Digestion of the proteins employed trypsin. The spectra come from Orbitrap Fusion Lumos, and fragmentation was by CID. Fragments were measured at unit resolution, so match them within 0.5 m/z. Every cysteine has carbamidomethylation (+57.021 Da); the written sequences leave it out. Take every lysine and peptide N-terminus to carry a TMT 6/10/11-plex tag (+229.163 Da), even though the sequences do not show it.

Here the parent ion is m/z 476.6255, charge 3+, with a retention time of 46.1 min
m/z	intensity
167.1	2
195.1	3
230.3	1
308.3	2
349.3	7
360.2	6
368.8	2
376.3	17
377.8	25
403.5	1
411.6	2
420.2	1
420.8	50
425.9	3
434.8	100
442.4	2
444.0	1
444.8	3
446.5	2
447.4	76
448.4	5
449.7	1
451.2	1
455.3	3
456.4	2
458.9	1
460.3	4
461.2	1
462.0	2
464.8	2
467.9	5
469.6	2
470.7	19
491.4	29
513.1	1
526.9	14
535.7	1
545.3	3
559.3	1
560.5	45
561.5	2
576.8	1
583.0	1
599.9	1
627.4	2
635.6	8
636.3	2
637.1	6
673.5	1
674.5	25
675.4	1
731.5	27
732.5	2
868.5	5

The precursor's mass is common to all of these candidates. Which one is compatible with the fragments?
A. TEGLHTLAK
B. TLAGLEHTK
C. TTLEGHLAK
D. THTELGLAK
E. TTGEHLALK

Option C: TTLEGHLAK. Looking at matched b and y ions, we get 9 for A, 3 for B, 13 for C, 9 for D and 8 for E.

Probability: 99%
Identified fragments:
y1	376.3
y2	447.4
y3	560.5
y4++	349.3
y5++	377.8
b3	545.3
b4	674.5
b5	731.5
b6	868.5
b6++	434.8
b7++	491.4
b8++	526.9
b6-H2O++	425.9
p-H2O+++	470.7
y2 13C	448.4
y3 13C	561.5
b4 13C	675.4
b5 13C	732.5